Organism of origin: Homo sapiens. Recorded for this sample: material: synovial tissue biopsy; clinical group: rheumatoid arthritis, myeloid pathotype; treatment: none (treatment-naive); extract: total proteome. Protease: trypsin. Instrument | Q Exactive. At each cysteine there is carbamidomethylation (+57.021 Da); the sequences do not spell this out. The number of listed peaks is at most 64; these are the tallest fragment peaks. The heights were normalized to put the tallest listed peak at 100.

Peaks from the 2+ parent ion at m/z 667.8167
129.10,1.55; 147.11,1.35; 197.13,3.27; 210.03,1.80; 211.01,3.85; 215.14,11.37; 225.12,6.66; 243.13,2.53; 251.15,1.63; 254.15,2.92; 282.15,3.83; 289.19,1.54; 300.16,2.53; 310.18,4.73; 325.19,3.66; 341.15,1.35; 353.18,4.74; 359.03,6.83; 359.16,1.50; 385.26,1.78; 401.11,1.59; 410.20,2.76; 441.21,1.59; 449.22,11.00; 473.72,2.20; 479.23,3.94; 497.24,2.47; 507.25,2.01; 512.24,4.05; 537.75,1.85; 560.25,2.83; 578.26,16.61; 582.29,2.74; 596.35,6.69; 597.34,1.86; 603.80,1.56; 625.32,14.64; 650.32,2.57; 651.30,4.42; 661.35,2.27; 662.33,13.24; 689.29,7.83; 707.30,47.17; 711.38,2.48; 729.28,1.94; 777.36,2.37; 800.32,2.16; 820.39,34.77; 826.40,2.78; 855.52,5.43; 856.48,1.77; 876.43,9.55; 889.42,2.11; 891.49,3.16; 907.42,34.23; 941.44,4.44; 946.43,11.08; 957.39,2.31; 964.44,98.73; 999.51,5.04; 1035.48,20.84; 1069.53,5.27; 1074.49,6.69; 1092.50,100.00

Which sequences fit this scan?
Q(deam)LGAGSIEECAAK (confidence 0.99)

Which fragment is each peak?
mz,ion
129.10,y1-H2O
147.11,y1
215.14,a2
225.12,b2-H2O
243.13,b2
282.15,b3-H2O
289.19,y3
300.16,b3
353.18,b4-H2O
410.20,b5-H2O
449.22,y4
473.72,y9-H2O 2+
497.24,b6-H2O
537.75,y11-H2O 2+
560.25,y5-H2O
578.26,y5
689.29,y6-H2O
707.30,y6
820.39,y7
889.42,y8-H2O
907.42,y8
946.43,y9-H2O
964.44,y9
1035.48,y10
1074.49,y11-H2O
1092.50,y11

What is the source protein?
Plasminogen (PLG, P00747), residues 40 to 52.